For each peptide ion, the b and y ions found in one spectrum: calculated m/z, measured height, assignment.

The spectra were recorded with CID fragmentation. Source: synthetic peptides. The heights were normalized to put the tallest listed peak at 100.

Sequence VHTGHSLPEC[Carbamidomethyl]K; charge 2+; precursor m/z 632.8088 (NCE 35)
237.135 47 b2
307.143 44 y2
323.665 1 y5^2+
338.182 14 b3
395.204 4 b4
435.711 1 y7^2+
436.186 4 y3
479.741 1 b9^2+
514.745 12 y9^2+
532.263 17 b5
533.239 100 y4
559.756 12 b10^2+
583.275 20 y10^2+
619.295 8 b6
646.323 9 y5
732.379 51 b7
733.355 46 y6
829.432 3 b8
870.414 13 y7
927.435 40 y8
958.474 44 b9
1028.483 90 y9
1118.505 9 b10

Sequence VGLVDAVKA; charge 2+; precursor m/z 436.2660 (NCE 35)
157.097 14 b2
218.150 14 y2
270.181 18 b3
317.218 9 y3
358.221 100 y7^2+
369.250 27 b4
386.732 9 y8^2+
388.255 16 y4
391.742 89 b8^2+
484.277 5 b5
503.282 39 y5
555.314 36 b6
602.351 34 y6
654.382 27 b7
715.435 18 y7
772.456 20 y8
782.477 9 b8

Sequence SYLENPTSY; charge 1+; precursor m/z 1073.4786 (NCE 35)
364.187 7 b3
370.161 2 y3
467.214 93 y4
493.229 8 b4
581.257 36 y5
607.272 27 b5
704.325 8 b6
710.299 10 y6
805.373 24 b7
823.383 20 y7
892.405 100 b8